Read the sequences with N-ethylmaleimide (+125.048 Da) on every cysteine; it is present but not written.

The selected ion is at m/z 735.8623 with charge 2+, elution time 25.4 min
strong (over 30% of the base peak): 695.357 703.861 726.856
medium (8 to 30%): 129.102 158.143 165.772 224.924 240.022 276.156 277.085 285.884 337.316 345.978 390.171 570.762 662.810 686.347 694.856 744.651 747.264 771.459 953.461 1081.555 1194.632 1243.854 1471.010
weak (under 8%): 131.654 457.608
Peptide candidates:
1) EM[Oxidation]IKEYEKQEK | 99%
Bond coverage: 5 of 10
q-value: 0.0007
Measured neutral mass: 1469.710 Da
Order taken from the database: E1-M2, E5-Q9
Assignments:
129.102  y1-H2O
276.156  y2
277.085  b2
390.171  b3
662.810  b10(2+)
703.861  parent-CH4SO(2+)
726.856  parent-H2O(2+)
953.461  y7
1081.555  y8
1194.632  y9

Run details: Material from Drosophila melanogaster was analysed. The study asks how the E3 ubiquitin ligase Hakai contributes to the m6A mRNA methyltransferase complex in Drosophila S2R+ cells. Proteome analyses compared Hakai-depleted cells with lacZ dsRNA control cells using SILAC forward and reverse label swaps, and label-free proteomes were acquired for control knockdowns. Sample conditions: strain: S2R+; material: cells; genotype: control knockdown (lacZ dsRNA). Digested with trypsin. Acquired on Q Exactive Plus with HCD.